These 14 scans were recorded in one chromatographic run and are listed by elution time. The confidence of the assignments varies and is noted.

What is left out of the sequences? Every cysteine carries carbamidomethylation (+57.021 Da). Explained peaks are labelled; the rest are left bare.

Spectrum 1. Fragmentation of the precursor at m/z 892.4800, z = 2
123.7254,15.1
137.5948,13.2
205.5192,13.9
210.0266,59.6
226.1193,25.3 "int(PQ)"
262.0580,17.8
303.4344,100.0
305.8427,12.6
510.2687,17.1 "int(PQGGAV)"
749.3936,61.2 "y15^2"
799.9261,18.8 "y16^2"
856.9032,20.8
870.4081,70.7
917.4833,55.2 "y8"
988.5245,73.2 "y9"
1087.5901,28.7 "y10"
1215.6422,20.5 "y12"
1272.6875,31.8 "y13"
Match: LATPQGGAVAGTQTQVQR picked at isotope +1
Estimated probability: 90%
Bonds covered: 7 of 17

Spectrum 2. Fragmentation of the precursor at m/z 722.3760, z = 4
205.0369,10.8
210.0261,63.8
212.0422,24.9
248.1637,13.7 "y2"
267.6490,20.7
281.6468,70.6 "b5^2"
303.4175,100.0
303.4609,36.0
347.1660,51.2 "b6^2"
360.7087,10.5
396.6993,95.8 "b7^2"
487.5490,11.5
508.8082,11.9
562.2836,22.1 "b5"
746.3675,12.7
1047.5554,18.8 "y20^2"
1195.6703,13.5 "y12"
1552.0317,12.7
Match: RGNPHMVVETQVDVQSTSKAATSTITK picked at isotope +1
Estimated probability: 60%

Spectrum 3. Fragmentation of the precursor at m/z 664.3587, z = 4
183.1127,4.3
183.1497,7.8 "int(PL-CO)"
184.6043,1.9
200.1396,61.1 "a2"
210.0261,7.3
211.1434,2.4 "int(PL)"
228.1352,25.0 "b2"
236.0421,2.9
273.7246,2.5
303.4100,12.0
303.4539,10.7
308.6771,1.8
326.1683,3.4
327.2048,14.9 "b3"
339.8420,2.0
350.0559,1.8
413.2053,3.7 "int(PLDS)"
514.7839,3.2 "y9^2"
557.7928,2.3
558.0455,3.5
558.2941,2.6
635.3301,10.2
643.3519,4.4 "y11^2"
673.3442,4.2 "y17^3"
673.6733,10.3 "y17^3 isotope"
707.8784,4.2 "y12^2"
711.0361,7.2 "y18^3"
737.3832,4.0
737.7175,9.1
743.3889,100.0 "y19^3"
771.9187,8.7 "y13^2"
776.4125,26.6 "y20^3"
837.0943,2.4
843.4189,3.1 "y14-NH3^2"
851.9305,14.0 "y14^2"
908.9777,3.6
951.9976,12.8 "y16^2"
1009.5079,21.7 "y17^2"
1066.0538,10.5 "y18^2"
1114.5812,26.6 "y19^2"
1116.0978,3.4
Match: NIVVPLDSLCKEKENTNRPTVAR picked at isotope +1
Estimated probability: 99%
Bonds covered: 11 of 22

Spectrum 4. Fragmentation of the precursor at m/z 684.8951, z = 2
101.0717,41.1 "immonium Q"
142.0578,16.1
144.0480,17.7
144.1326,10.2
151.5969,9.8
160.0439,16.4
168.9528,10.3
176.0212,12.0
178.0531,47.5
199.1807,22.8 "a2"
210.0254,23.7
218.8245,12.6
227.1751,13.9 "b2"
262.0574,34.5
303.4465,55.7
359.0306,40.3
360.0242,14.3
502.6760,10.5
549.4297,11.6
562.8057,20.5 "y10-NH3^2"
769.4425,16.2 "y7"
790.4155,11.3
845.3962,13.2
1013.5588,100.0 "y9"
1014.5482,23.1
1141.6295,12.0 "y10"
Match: LLQPFGTVHSIR picked at isotope +1
Estimated probability: 60%

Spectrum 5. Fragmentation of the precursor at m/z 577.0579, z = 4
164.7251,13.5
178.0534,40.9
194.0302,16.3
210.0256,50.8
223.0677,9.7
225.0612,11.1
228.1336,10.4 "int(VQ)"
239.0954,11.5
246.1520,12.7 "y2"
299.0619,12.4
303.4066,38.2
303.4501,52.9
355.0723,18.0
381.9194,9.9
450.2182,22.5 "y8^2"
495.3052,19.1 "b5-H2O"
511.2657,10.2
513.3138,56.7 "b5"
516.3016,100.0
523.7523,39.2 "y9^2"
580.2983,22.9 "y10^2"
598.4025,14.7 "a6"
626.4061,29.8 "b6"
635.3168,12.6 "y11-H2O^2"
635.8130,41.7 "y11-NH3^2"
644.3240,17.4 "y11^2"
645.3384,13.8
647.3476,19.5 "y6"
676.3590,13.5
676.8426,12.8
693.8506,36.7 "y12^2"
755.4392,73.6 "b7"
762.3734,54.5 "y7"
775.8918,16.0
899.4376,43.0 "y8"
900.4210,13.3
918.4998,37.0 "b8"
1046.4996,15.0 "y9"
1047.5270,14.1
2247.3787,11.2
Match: RIVGSIEYVQLFHDESGKAR picked at isotope +1
Estimated probability: 99%
Bonds covered: 11 of 19

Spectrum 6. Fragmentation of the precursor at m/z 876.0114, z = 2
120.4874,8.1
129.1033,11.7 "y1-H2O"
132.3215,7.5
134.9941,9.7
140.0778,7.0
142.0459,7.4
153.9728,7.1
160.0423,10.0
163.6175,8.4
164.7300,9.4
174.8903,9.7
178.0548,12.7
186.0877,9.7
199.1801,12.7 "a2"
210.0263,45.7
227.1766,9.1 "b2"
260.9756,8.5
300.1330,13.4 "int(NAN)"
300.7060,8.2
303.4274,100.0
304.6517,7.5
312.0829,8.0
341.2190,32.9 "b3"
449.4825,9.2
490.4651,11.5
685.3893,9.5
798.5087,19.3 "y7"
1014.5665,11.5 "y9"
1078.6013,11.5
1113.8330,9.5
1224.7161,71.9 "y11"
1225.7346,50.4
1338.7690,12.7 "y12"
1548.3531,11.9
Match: LLNANPISEPLKAELK picked at isotope +1
Estimated probability: 90%
Bonds covered: 6 of 15

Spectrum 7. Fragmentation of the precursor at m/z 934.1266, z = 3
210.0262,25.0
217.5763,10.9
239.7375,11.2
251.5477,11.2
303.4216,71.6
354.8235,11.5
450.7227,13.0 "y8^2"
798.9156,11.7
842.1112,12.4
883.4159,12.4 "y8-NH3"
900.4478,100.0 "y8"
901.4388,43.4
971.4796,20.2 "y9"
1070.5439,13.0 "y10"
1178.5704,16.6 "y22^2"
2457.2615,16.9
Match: GSSVITSDLETSQHSSLVAPPSDIESR picked at isotope +1
Estimated probability: 60%

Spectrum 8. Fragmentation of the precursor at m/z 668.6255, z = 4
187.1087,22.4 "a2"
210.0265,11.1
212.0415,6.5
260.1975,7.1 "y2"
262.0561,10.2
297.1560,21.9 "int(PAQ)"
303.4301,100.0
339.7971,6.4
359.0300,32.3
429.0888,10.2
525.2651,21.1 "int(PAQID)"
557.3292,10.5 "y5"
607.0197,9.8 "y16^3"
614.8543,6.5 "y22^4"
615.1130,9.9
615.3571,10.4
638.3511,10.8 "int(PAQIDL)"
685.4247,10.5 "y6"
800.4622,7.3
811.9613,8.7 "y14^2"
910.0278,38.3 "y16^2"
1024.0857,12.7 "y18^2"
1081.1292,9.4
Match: DVPAQIDLPVTQRQPLVDKPAEIK picked at isotope +1
Estimated probability: 85%
Bonds covered: 7 of 23

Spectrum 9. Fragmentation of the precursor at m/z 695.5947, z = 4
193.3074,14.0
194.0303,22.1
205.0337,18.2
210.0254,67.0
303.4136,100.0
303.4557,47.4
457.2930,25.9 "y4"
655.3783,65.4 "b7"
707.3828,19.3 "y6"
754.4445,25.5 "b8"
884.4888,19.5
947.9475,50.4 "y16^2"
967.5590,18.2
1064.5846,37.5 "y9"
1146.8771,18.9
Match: KSPSAALVEPMEDDNEPLFYSPGKR picked at isotope +2
Estimated probability: 90%
Bonds covered: 6 of 24

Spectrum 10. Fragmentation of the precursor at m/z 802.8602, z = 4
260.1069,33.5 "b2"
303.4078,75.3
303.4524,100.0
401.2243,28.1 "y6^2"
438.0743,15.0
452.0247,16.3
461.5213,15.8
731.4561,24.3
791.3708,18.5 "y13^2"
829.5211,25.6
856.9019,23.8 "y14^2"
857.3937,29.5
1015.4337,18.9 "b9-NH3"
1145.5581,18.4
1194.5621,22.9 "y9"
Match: MQGSEEEKIQAMMMQSTADYDPKTYHR picked at isotope +3
Estimated probability: 60%

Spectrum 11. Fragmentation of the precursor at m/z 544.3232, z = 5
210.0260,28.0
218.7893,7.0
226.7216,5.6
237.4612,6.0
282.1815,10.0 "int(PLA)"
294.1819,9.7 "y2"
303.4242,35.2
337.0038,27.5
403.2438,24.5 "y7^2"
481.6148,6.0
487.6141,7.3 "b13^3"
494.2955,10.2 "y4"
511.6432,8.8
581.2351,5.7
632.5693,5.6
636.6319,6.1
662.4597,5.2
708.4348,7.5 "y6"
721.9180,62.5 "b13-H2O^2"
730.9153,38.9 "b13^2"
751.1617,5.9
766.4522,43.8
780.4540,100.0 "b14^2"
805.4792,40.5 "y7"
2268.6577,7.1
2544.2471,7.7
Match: LQRPSKPRLEAPSVPLAAPTLSLFK picked at isotope +1
Estimated probability: 90%
Bonds covered: 6 of 24

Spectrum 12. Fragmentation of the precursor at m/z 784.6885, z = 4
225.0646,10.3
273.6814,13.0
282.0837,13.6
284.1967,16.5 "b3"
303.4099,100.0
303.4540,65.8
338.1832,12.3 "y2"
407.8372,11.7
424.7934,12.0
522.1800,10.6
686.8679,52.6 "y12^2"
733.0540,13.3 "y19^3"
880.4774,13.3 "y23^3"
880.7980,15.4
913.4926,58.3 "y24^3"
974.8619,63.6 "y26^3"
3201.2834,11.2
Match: LVAIVDVIDQNRVLVDGPLTGVPRQEYR picked at isotope +1
Estimated probability: 80%
Other contenders: LVAIVDVIDQN(deam)RVLVDGPLTGVPRQEYR (5%)
Deamidation and a 13C precursor both add about 1 Da.

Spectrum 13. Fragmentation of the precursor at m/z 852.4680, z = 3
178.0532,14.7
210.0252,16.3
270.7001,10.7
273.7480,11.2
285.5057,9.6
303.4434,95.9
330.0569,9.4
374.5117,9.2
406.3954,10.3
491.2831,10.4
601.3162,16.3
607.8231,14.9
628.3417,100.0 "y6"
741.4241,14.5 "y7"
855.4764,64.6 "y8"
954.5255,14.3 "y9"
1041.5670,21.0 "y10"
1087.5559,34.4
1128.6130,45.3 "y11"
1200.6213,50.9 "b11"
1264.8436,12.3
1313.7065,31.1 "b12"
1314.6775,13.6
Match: VDTNSRLDSVLLLSSVNLPGGELR picked at isotope +1
Estimated probability: 90%
Bonds covered: 8 of 23

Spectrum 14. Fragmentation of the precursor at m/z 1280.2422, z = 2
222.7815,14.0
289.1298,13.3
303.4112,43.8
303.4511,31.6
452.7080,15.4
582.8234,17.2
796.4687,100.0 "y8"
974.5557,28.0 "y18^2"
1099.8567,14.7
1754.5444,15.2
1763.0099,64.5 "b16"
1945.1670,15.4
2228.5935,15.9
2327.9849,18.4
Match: LVAIVDVIDQNRVLVDGPLTGVPR picked at isotope +1
Estimated probability: 60%

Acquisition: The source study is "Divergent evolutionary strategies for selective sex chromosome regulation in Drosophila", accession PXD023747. The sample under study is from Drosophila virilis. Experimental condition: treatment: FLAG-only control pull-down; extract: anti-FLAG affinity purification, on-bead tryptic digest. Digested with trypsin. Instrument = Q Exactive HF; fragmentation = HCD.